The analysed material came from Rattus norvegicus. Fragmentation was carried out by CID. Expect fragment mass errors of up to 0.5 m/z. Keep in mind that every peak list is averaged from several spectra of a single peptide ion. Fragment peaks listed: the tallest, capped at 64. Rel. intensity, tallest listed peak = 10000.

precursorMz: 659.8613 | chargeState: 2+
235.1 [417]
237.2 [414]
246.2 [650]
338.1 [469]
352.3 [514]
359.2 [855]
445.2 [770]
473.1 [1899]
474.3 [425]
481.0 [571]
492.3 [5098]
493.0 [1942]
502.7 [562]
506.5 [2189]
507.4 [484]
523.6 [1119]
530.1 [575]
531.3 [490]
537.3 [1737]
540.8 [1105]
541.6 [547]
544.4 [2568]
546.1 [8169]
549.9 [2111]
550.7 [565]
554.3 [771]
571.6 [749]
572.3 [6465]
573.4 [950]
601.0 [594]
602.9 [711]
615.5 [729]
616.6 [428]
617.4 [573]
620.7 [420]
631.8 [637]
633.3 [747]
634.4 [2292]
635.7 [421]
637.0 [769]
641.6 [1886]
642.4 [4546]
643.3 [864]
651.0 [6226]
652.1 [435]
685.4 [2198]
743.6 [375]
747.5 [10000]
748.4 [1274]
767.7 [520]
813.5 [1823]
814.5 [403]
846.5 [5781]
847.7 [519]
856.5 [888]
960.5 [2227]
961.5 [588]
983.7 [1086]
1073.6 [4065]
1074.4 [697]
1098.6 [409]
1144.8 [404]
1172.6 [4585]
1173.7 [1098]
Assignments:
* 246.2 = y2 +VK
* 359.2 = y3 +L
* 506.5 = y4 +F
* 634.4 = y5 +Q
* 747.5 = y6 +L
* 846.5 = y7 +V
* 983.7 = y8 +H
* 492.3 = y8 2+
* 1098.6 = y9 +D
* 549.9 = y9 2+
* 473.1 = b4
* 572.3 = b5 +V
* 685.4 = b6 +L
* 813.5 = b7 +Q
* 960.5 = b8 +F
* 1073.6 = b9 +L
* 537.3 = b9 2+
* 1172.6 = b10 +V
* 617.4 = y5-NH3
* 554.3 = b5-H2O
* 445.2 = a4
* 651.0 = precursor-H2O 2+
* 474.3 = b4 M+1
* 507.4 = y4 M+1
* 573.4 = b5 M+1
* 748.4 = y6 M+1
* 814.5 = b7 M+1
* 961.5 = b8 M+1
* 1074.4 = b9 M+1
* 1173.7 = b10 M+1
Proposed sequence: GYDHVLQFLVK (confidence 0.99)
Calculated mass: 1317.7081 Da; Backbone bonds with an ion: 9 of 10; Order taken from the database: G1-Y2